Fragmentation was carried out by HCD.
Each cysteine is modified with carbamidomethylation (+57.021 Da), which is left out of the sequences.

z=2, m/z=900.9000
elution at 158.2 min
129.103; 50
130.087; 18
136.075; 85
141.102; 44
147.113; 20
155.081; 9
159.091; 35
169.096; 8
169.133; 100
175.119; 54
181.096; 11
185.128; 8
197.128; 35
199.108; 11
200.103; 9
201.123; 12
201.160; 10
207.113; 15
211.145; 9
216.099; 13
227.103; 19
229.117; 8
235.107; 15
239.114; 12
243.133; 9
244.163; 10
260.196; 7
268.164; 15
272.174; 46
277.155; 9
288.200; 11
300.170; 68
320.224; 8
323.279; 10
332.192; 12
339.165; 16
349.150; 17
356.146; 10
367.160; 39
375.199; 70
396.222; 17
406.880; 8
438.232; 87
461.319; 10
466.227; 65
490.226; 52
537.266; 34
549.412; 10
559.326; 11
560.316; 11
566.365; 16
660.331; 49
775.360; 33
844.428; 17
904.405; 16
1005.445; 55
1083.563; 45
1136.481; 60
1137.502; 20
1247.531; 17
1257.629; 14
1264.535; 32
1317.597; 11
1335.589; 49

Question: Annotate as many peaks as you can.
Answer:
175.119	y1 +R
375.199	y3 +AE
490.226	y4 +D
660.331	y6 +AV
775.360	y7 +D
904.405	y8 +E
1005.445	y9 +T
1136.481	y10 +M
1264.535	y11 +Q
1335.589	y12 +A
367.160	b4
466.227	b5 +V
537.266	b6 +A
1247.531	y11-NH3
349.150	b4-H2O
339.165	a4
438.232	a5
268.164	int(PVA)
396.222	int(PVAQ)

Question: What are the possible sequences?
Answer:
- (pyro)-QGTPVAQMTEDAVDAER (probable)

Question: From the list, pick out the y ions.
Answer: y1, y3, y4, y6, y7, y8, y9, y10, y11 and y12.